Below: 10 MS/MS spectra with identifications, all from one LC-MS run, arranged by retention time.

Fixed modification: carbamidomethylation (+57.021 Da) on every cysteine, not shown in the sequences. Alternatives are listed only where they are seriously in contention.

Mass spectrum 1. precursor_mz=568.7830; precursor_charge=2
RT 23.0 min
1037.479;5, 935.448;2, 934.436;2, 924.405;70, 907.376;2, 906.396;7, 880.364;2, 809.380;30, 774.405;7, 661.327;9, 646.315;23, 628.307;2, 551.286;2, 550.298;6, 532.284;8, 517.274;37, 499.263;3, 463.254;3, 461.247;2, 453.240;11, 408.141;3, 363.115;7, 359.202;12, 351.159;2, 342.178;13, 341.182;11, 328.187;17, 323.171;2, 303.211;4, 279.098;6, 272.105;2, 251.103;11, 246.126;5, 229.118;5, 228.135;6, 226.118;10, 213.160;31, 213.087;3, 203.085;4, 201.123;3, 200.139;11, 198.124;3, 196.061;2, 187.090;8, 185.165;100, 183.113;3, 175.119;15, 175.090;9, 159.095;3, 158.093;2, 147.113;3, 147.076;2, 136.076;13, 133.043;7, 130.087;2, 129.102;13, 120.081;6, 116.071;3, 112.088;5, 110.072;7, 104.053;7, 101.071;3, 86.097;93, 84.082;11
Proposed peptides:
1. VIDYEGTPSR: 0.99
Protein: Acetyltransferase, GNAT family (MXAN_4010, Q1D583); Residues: 161-170
Fragment matches:
1037.479;5 ?, 935.448;2 ?, 934.436;2 ?, 924.405;70 y8, 907.376;2 y8-NH3, 906.396;7 y8-H2O, 880.364;2 ?, 809.380;30 y7, 774.405;7 ?, 661.327;9 ?, 646.315;23 y6, 628.307;2 y6-H2O, 551.286;2 ?, 550.298;6 ?, 532.284;8 ?, 517.274;37 y5, 499.263;3 y5-H2O, 463.254;3 ?, 461.247;2 ?, 453.240;11 ?, 408.141;3 int DYE, 363.115;7 ?, 359.202;12 y3, 351.159;2 ?, 342.178;13 y3-NH3, 341.182;11 ?, 328.187;17 b3, 323.171;2 ?, 303.211;4 ?, 279.098;6 int DY, 272.105;2 ?, 251.103;11 int DY-CO, 246.126;5 ?, 229.118;5 int ID, 228.135;6 ?, 226.118;10 ?, 213.160;31 b2, 213.087;3 ?, 203.085;4 ?, 201.123;3 int ID-CO, 200.139;11 ?, 198.124;3 ?, 196.061;2 ?, 187.090;8 ?, 185.165;100 a2, 183.113;3 ?, 175.119;15 y1, 175.090;9 ?, 159.095;3 ?, 158.093;2 y1-NH3, 147.113;3 ?, 147.076;2 ?, 136.076;13 Imm-Y, 133.043;7 ?, 130.087;2 ?, 129.102;13 ?, 120.081;6 ?, 116.071;3 ?, 112.088;5 Imm-R-NH3, 110.072;7 ?, 104.053;7 ?, 101.071;3 ?, 86.097;93 Imm-L/I, 84.082;11 ?
Likely also present: MACIEAGATGR, 2+, precursor 568.76. Ions: b2 203.085, b3 363.115, y5 461.247, y6 532.284, y7 661.327, y8 774.405, y9 934.436

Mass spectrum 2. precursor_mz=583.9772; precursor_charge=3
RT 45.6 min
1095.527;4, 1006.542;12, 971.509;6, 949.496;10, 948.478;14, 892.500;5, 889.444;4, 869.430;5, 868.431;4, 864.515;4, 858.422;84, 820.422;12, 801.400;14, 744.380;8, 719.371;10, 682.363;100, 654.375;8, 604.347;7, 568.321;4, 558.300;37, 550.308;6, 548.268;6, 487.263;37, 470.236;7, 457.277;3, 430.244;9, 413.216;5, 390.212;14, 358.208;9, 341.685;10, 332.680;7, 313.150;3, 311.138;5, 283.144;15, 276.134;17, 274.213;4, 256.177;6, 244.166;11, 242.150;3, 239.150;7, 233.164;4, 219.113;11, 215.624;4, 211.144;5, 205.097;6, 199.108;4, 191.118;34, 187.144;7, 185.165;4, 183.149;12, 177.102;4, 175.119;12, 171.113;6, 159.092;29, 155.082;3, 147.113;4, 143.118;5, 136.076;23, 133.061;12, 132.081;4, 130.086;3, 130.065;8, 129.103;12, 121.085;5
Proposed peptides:
1. VRPAGSNPLGGWAGPGTR: 0.99
Protein: Tat (Twin-arginine translocation) pathway signal sequence domain protein (MXAN_5487, Q1D143); Residues: 423-440
Fragment matches:
1095.527;4 ?, 1006.542;12 b11, 971.509;6 y10, 949.496;10 ?, 948.478;14 ?, 892.500;5 b9, 889.444;4 ?, 869.430;5 ?, 868.431;4 ?, 864.515;4 ?, 858.422;84 y9, 820.422;12 ?, 801.400;14 y8, 744.380;8 y7, 719.371;10 ?, 682.363;100 b7, 654.375;8 ?, 604.347;7 ?, 568.321;4 b6, 558.300;37 y6, 550.308;6 b6-H2O, 548.268;6 ?, 487.263;37 y5, 470.236;7 y5-NH3, 457.277;3 ?, 430.244;9 y4, 413.216;5 y4-NH3, 390.212;14 b8^2+, 358.208;9 ?, 341.685;10 b7^2+, 332.680;7 b7-H2O^2+, 313.150;3 int PAGS, 311.138;5 ?, 283.144;15 ?, 276.134;17 ?, 274.213;4 ?, 256.177;6 b2, 244.166;11 ?, 242.150;3 ?, 239.150;7 b2-NH3, 233.164;4 ?, 219.113;11 ?, 215.624;4 y4^2+, 211.144;5 int PL, 205.097;6 ?, 199.108;4 ?, 191.118;34 ?, 187.144;7 ?, 185.165;4 ?, 183.149;12 int PL-CO, 177.102;4 ?, 175.119;12 y1, 171.113;6 int LG, 159.092;29 Imm-W, 155.082;3 int GP, 147.113;4 ?, 143.118;5 int LG-CO, 136.076;23 ?, 133.061;12 ?, 132.081;4 ?, 130.086;3 ?, 130.065;8 ?, 129.103;12 ?, 121.085;5 ?

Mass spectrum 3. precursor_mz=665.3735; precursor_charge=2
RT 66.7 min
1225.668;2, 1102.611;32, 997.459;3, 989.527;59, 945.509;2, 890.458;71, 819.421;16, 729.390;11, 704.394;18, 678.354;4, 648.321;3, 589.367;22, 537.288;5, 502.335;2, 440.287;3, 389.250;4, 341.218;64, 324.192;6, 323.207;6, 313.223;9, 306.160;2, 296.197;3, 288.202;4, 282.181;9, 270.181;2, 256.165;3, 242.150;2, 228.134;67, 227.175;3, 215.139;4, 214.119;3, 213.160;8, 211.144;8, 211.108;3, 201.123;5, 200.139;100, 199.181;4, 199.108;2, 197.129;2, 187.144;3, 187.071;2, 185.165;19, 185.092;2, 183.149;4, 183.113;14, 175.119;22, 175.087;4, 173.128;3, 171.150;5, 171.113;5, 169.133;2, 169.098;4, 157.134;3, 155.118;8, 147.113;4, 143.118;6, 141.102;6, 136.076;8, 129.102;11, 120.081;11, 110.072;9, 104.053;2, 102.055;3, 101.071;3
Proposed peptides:
1. NLLVADDSLTIR: 0.99
Protein: Response regulator (MXAN_4461, Q1D3Z1); Residues: 4-15
Fragment matches:
1225.668;2 ?, 1102.611;32 y10, 997.459;3 ?, 989.527;59 y9, 945.509;2 ?, 890.458;71 y8, 819.421;16 y7, 729.390;11 ?, 704.394;18 y6, 678.354;4 ?, 648.321;3 ?, 589.367;22 y5, 537.288;5 ?, 502.335;2 y4, 440.287;3 b4, 389.250;4 y3, 341.218;64 b3, 324.192;6 b3-NH3, 323.207;6 b3-H2O, 313.223;9 a3, 306.160;2 ?, 296.197;3 ?, 288.202;4 y2, 282.181;9 ?, 270.181;2 ?, 256.165;3 ?, 242.150;2 ?, 228.134;67 b2, 227.175;3 int LL, 215.139;4 int LT, 214.119;3 ?, 213.160;8 int LV, 211.144;8 ?, 211.108;3 b2-NH3, 201.123;5 int SL, 200.139;100 a2, 199.181;4 int LL-CO, 199.108;2 ?, 197.129;2 int LT-H2O, 187.144;3 int LT-CO, 187.071;2 int AD, 185.165;19 int LV-CO, 185.092;2 ?, 183.149;4 ?, 183.113;14 int SL-H2O, 175.119;22 y1, 175.087;4 ?, 173.128;3 int SL-CO, 171.150;5 ?, 171.113;5 int VA, 169.133;2 ?, 169.098;4 ?, 157.134;3 ?, 155.118;8 ?, 147.113;4 ?, 143.118;6 int VA-CO, 141.102;6 ?, 136.076;8 ?, 129.102;11 ?, 120.081;11 ?, 110.072;9 ?, 104.053;2 ?, 102.055;3 ?, 101.071;3 ?

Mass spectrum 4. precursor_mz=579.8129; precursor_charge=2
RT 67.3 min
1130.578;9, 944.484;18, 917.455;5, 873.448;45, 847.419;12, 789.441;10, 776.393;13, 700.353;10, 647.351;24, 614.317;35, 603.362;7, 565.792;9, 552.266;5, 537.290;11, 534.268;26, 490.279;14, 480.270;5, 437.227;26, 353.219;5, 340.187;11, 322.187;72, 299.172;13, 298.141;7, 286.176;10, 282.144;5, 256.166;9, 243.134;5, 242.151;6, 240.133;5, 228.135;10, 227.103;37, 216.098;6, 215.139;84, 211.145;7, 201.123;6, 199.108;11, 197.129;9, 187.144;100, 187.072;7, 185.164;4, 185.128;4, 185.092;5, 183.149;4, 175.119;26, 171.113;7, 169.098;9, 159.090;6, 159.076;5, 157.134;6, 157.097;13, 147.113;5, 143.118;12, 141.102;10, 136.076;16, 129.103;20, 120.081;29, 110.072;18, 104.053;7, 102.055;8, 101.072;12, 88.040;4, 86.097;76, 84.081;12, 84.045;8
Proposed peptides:
1. TLAPELPDFR: 0.99
Protein: Fe2OG dioxygenase domain-containing protein (MXAN_2308, Q1D9Z5); Residues: 244-253
Fragment matches:
1130.578;9 ?, 944.484;18 y8, 917.455;5 ?, 873.448;45 y7, 847.419;12 ?, 789.441;10 ?, 776.393;13 y6, 700.353;10 ?, 647.351;24 y5, 614.317;35 ?, 603.362;7 ?, 565.792;9 ?, 552.266;5 int PELPD, 537.290;11 ?, 534.268;26 y4, 490.279;14 ?, 480.270;5 ?, 437.227;26 y7^2+, 353.219;5 ?, 340.187;11 int PEL, 322.187;72 y2, 299.172;13 ?, 298.141;7 int APE, 286.176;10 b3, 282.144;5 ?, 256.166;9 ?, 243.134;5 int EL, 242.151;6 ?, 240.133;5 ?, 228.135;10 ?, 227.103;37 int PE, 216.098;6 ?, 215.139;84 b2, 211.145;7 int LP, 201.123;6 ?, 199.108;11 int PE-CO, 197.129;9 b2-H2O, 187.144;100 a2, 187.072;7 ?, 185.164;4 ?, 185.128;4 int LA, 185.092;5 ?, 183.149;4 int LP-CO, 175.119;26 y1, 171.113;7 ?, 169.098;9 int AP, 159.090;6 ?, 159.076;5 ?, 157.134;6 int LA-CO, 157.097;13 ?, 147.113;5 ?, 143.118;12 ?, 141.102;10 int AP-CO, 136.076;16 ?, 129.103;20 ?, 120.081;29 Imm-F, 110.072;18 ?, 104.053;7 ?, 102.055;8 Imm-E, 101.072;12 ?, 88.040;4 Imm-D, 86.097;76 Imm-L/I, 84.081;12 ?, 84.045;8 Imm-E-H2O

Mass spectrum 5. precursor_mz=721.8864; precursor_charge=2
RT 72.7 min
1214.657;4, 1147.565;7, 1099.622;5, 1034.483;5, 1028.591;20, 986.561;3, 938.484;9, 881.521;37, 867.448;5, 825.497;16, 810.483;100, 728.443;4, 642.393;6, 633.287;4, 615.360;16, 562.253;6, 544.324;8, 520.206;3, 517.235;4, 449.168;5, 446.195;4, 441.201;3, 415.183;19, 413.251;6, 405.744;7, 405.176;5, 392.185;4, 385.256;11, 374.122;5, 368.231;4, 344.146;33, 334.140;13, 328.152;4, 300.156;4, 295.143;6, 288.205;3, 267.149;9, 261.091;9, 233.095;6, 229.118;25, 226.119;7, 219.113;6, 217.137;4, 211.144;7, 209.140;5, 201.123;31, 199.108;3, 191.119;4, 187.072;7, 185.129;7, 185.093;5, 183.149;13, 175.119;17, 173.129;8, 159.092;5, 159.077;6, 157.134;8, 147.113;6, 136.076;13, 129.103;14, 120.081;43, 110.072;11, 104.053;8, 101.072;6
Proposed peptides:
1. DLDAFAPAGTVPLR: 0.99
Protein: 2-succinyl-5-enolpyruvyl-6-hydroxy-3-cyclohexene-1-carboxylate synthase (menD, Q1D6K1); Residues: 418-431
Fragment matches:
1214.657;4 y12, 1147.565;7 ?, 1099.622;5 y11, 1034.483;5 ?, 1028.591;20 y10, 986.561;3 ?, 938.484;9 ?, 881.521;37 y9, 867.448;5 ?, 825.497;16 ?, 810.483;100 y8, 728.443;4 ?, 642.393;6 y6, 633.287;4 b6, 615.360;16 ?, 562.253;6 b5, 544.324;8 ?, 520.206;3 ?, 517.235;4 ?, 449.168;5 ?, 446.195;4 ?, 441.201;3 ?, 415.183;19 b4, 413.251;6 ?, 405.744;7 y8^2+, 405.176;5 int DAFA, 392.185;4 ?, 385.256;11 y3, 374.122;5 ?, 368.231;4 y3-NH3, 344.146;33 b3, 334.140;13 int DAF, 328.152;4 ?, 300.156;4 int LDA, 295.143;6 ?, 288.205;3 y2, 267.149;9 ?, 261.091;9 ?, 233.095;6 ?, 229.118;25 b2, 226.119;7 int PAG, 219.113;6 int AF, 217.137;4 ?, 211.144;7 int PL, 209.140;5 ?, 201.123;31 a2, 199.108;3 ?, 191.119;4 int AF-CO, 187.072;7 int DA, 185.129;7 ?, 185.093;5 ?, 183.149;13 int PL-CO, 175.119;17 y1, 173.129;8 ?, 159.092;5 ?, 159.077;6 int GT, 157.134;8 ?, 147.113;6 ?, 136.076;13 ?, 129.103;14 ?, 120.081;43 Imm-F, 110.072;11 ?, 104.053;8 ?, 101.072;6 ?

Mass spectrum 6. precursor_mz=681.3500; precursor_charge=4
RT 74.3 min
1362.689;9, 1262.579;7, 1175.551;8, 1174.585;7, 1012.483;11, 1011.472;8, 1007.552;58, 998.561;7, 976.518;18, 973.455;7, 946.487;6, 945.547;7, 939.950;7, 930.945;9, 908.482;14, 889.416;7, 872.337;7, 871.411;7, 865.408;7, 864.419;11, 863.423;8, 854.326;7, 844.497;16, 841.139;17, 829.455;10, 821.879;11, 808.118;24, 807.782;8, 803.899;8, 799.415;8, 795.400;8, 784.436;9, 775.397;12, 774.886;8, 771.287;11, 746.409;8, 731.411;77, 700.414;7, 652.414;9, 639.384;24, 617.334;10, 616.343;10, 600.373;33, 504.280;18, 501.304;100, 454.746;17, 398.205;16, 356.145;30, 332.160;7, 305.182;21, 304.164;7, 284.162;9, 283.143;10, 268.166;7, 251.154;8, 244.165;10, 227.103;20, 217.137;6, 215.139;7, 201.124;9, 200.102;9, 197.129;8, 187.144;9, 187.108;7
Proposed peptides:
1. KDLATHELVPEEWGGDTIMVPVSAK: 0.99
Protein: Translation initiation factor IF-2 (infB, Q1DAM6); Residues: 693-717
Fragment matches:
1362.689;9 b12, 1262.579;7 ?, 1175.551;8 ?, 1174.585;7 y22-H2O^2+, 1012.483;11 ?, 1011.472;8 ?, 1007.552;58 b9, 998.561;7 ?, 976.518;18 ?, 973.455;7 ?, 946.487;6 ?, 945.547;7 y9, 939.950;7 b17^2+, 930.945;9 b17-H2O^2+, 908.482;14 b8, 889.416;7 b16^2+, 872.337;7 ?, 871.411;7 ?, 865.408;7 ?, 864.419;11 ?, 863.423;8 ?, 854.326;7 ?, 844.497;16 y8, 841.139;17 ?, 829.455;10 ?, 821.879;11 ?, 808.118;24 ?, 807.782;8 ?, 803.899;8 ?, 799.415;8 ?, 795.400;8 b7, 784.436;9 ?, 775.397;12 ?, 774.886;8 b13^2+, 771.287;11 ?, 746.409;8 ?, 731.411;77 y7, 700.414;7 ?, 652.414;9 ?, 639.384;24 ?, 617.334;10 b11^2+, 616.343;10 ?, 600.373;33 y6, 504.280;18 b9^2+, 501.304;100 y5, 454.746;17 b8^2+, 398.205;16 b7^2+, 356.145;30 int PEE, 332.160;7 ?, 305.182;21 y3, 304.164;7 ?, 284.162;9 int PVS, 283.143;10 ?, 268.166;7 ?, 251.154;8 y5^2+, 244.165;10 ?, 227.103;20 b2-NH3, 217.137;6 ?, 215.139;7 int TI, 201.124;9 y2-NH3, 200.102;9 ?, 197.129;8 int VP, 187.144;9 int TI-CO, 187.108;7 int VS

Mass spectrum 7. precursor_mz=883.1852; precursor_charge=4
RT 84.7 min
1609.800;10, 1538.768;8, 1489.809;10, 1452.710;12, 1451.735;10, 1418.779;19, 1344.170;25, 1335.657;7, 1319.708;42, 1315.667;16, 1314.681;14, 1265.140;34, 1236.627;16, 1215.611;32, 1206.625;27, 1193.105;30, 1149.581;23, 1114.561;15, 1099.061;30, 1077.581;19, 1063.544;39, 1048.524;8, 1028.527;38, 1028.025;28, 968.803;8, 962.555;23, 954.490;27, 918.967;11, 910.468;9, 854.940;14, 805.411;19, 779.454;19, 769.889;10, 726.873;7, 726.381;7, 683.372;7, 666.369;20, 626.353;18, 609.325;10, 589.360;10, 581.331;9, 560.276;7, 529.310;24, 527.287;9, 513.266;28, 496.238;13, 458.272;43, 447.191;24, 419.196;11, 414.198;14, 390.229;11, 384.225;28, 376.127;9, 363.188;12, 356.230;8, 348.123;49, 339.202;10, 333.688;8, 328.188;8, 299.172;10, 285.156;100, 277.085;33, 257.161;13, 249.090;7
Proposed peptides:
1. ANVVELGCGTGSSTAAFAQVASHVTGYDIHAPSVR: 0.99
Protein: Methyltransferase type 12 domain-containing protein (MXAN_2245, Q1DA57); Residues: 73-107
Fragment matches:
1609.800;10 y15, 1538.768;8 y14, 1489.809;10 ?, 1452.710;12 y29^2+, 1451.735;10 y13, 1418.779;19 ?, 1344.170;25 y27^2+, 1335.657;7 y27-NH3^2+, 1319.708;42 ?, 1315.667;16 y26^2+, 1314.681;14 y12, 1265.140;34 y25^2+, 1236.627;16 y24^2+, 1215.611;32 y11, 1206.625;27 ?, 1193.105;30 y23^2+, 1149.581;23 y22^2+, 1114.561;15 y10, 1099.061;30 y21^2+, 1077.581;19 ?, 1063.544;39 y20^2+, 1048.524;8 ?, 1028.527;38 y19^2+ M+1, 1028.025;28 y19^2+, 968.803;8 y29^3+, 962.555;23 ?, 954.490;27 y18^2+, 918.967;11 y17^2+, 910.468;9 y17-NH3^2+, 854.940;14 y16^2+, 805.411;19 y15^2+, 779.454;19 y7, 769.889;10 y14^2+, 726.873;7 ?, 726.381;7 y13^2+, 683.372;7 b7, 666.369;20 y6, 626.353;18 b6, 609.325;10 b6-NH3, 589.360;10 ?, 581.331;9 ?, 560.276;7 ?, 529.310;24 y5, 527.287;9 ?, 513.266;28 b5, 496.238;13 b5-NH3, 458.272;43 y4, 447.191;24 ?, 419.196;11 ?, 414.198;14 ?, 390.229;11 y7^2+, 384.225;28 b4, 376.127;9 int GCGT, 363.188;12 ?, 356.230;8 a4, 348.123;49 ?, 339.202;10 ?, 333.688;8 y6^2+, 328.188;8 int VVE, 299.172;10 int AQV, 285.156;100 b3, 277.085;33 ?, 257.161;13 a3, 249.090;7 ?
Likely also present: M[Oxidation]EAVLEDPYILISEK, 2+, precursor 883.45. Ions: b2 277.085, b3 348.123, y3 363.188, b4 447.191, b5 560.276, y5 589.360, y8 962.555, y9 1077.581, y10 1206.625, y11 1319.708, y12 1418.779, y13 1489.809

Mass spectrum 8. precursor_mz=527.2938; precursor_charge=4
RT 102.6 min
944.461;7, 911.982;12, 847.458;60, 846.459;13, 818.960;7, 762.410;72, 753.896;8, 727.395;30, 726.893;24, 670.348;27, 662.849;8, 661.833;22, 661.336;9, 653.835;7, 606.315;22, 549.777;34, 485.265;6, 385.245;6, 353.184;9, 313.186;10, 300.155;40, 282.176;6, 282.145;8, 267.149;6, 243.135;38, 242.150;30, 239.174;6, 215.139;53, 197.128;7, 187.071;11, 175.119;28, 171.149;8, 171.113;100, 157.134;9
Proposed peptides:
1. AVLEGIALQIHDLAEAMRR: 0.99
Protein: Glycerol kinase (glpK, Q1CXI5); Residues: 382-400
Fragment matches:
944.461;7 y8-NH3, 911.982;12 y16^2+, 847.458;60 y15^2+, 846.459;13 y7, 818.960;7 y14^2+, 762.410;72 y13^2+, 753.896;8 y13-NH3^2+, 727.395;30 y12^2+ M+1, 726.893;24 y12^2+, 670.348;27 y11^2+, 662.849;8 ?, 661.833;22 y11-NH3^2+, 661.336;9 y11-H2O^2+, 653.835;7 ?, 606.315;22 y10^2+, 549.777;34 y9^2+, 485.265;6 ?, 385.245;6 ?, 353.184;9 ?, 313.186;10 int ALQ, 300.155;40 int LEG, 282.176;6 ?, 282.145;8 int LEG-H2O, 267.149;6 y4^2+, 243.135;38 int LE, 242.150;30 int LQ, 239.174;6 ?, 215.139;53 int LE-CO, 197.128;7 ?, 187.071;11 int EG, 175.119;28 y1, 171.149;8 ?, 171.113;100 b2, 157.134;9 ?

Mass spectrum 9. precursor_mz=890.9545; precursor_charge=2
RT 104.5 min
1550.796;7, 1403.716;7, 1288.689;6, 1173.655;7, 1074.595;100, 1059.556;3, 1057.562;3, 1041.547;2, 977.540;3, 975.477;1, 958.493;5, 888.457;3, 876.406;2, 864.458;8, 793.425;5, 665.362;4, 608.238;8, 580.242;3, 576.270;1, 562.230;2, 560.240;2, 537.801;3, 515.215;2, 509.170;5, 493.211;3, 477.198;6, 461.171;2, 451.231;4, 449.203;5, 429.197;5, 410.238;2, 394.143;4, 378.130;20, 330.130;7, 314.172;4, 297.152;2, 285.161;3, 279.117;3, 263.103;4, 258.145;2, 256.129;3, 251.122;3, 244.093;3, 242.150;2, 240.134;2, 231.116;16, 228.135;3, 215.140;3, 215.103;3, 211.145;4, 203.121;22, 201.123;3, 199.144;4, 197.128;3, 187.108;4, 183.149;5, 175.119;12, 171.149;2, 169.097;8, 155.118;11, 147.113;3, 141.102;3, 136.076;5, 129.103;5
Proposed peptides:
1. VMFDDVPLAQTLFER: 0.99
Protein: Oxidoreductase, 2OG-Fe(II) oxygenase family (MXAN_2218, Q1DA84); Residues: 77-91
Fragment matches:
1550.796;7 y13, 1403.716;7 y12, 1288.689;6 y11, 1173.655;7 y10, 1074.595;100 y9, 1059.556;3 ?, 1057.562;3 y9-NH3, 1041.547;2 ?, 977.540;3 y8, 975.477;1 ?, 958.493;5 ?, 888.457;3 ?, 876.406;2 ?, 864.458;8 y7, 793.425;5 y6, 665.362;4 y5, 608.238;8 b5, 580.242;3 a5, 576.270;1 ?, 562.230;2 ?, 560.240;2 ?, 537.801;3 y9^2+, 515.215;2 ?, 509.170;5 int MFDD, 493.211;3 b4, 477.198;6 int FDDV, 461.171;2 ?, 451.231;4 y3, 449.203;5 ?, 429.197;5 ?, 410.238;2 int PLAQ, 394.143;4 int MFD, 378.130;20 int FDD, 330.130;7 int DDV, 314.172;4 ?, 297.152;2 ?, 285.161;3 ?, 279.117;3 int MF, 263.103;4 int FD, 258.145;2 ?, 256.129;3 ?, 251.122;3 int MF-CO, 244.093;3 ?, 242.150;2 ?, 240.134;2 ?, 231.116;16 b2, 228.135;3 ?, 215.140;3 int TL, 215.103;3 int DV, 211.145;4 int PL, 203.121;22 a2, 201.123;3 ?, 199.144;4 ?, 197.128;3 int VP, 187.108;4 int DV-CO, 183.149;5 int PL-CO, 175.119;12 y1, 171.149;2 ?, 169.097;8 ?, 155.118;11 ?, 147.113;3 ?, 141.102;3 ?, 136.076;5 ?, 129.103;5 ?

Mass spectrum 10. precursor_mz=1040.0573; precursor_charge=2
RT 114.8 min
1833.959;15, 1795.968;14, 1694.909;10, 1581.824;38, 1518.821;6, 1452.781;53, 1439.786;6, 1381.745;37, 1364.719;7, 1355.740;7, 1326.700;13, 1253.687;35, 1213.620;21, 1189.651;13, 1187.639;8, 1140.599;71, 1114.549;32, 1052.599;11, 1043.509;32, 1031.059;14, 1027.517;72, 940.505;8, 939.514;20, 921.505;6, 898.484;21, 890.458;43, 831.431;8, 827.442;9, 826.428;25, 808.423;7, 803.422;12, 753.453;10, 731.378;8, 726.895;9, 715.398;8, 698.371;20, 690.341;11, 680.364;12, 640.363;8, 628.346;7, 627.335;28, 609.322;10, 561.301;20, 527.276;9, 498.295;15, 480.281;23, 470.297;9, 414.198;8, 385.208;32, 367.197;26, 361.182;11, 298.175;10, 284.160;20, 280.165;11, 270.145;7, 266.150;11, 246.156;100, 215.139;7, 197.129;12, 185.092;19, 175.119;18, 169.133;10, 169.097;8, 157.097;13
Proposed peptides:
1. SPVTLEAQIIHSLESLDAR: 0.99
Protein: OB-fold nucleic acid binding domain protein (MXAN_2808, Q1D8J8); Residues: 305-323
Fragment matches:
1833.959;15 b17, 1795.968;14 y16, 1694.909;10 y15, 1581.824;38 y14, 1518.821;6 b14, 1452.781;53 y13, 1439.786;6 ?, 1381.745;37 y12, 1364.719;7 y12-NH3, 1355.740;7 ?, 1326.700;13 ?, 1253.687;35 y11, 1213.620;21 ?, 1189.651;13 b11, 1187.639;8 ?, 1140.599;71 y10, 1114.549;32 ?, 1052.599;11 b10, 1043.509;32 ?, 1031.059;14 p-H2O^2+, 1027.517;72 y9, 940.505;8 ?, 939.514;20 b9, 921.505;6 b9-H2O, 898.484;21 y16^2+, 890.458;43 y8, 831.431;8 ?, 827.442;9 ?, 826.428;25 b8, 808.423;7 b8-H2O, 803.422;12 y7, 753.453;10 ?, 731.378;8 ?, 726.895;9 y13^2+, 715.398;8 ?, 698.371;20 b7, 690.341;11 y6, 680.364;12 b7-H2O, 640.363;8 ?, 628.346;7 ?, 627.335;28 b6, 609.322;10 b6-H2O, 561.301;20 y5, 527.276;9 ?, 498.295;15 b5, 480.281;23 b5-H2O, 470.297;9 a5, 414.198;8 ?, 385.208;32 b4, 367.197;26 b4-H2O, 361.182;11 y3, 298.175;10 int PVT, 284.160;20 b3, 280.165;11 int PVT-H2O, 270.145;7 ?, 266.150;11 b3-H2O, 246.156;100 y2, 215.139;7 int TL, 197.129;12 int PV, 185.092;19 b2, 175.119;18 y1, 169.133;10 int PV-CO, 169.097;8 ?, 157.097;13 a2

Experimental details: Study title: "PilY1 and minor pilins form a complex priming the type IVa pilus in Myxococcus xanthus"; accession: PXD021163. In terms of species, the sample is from Myxococcus xanthus DK 1622. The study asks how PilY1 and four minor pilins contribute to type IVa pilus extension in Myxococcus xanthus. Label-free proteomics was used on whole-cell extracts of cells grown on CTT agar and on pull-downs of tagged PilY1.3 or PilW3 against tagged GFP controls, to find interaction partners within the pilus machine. Conditions of this sample: strain: DK1622 derivative. The protein sample was treated with trypsin for digestion. Acquired on Q Exactive.